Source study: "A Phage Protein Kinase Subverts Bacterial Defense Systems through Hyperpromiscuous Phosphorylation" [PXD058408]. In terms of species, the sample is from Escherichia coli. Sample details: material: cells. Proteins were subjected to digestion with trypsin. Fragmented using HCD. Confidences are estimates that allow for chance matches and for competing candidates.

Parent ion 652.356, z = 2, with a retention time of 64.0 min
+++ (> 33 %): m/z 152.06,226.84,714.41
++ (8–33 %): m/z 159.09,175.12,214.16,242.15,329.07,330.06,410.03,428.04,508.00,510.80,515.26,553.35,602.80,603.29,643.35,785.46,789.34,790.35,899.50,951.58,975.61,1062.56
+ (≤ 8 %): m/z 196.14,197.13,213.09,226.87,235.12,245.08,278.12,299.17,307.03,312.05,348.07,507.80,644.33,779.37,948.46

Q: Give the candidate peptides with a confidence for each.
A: QLYNAPTIVER (99%)

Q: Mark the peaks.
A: y1 at 175.12; y6 at 714.41; y7 at 785.46; y8 at 899.50; y9 at 1062.56; b2 at 242.15; a2 at 214.16; precursor-H2O²⁺ at 643.35

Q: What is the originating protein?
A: CTP synthase (pyrG, P0A7E7), residues 456 to 466.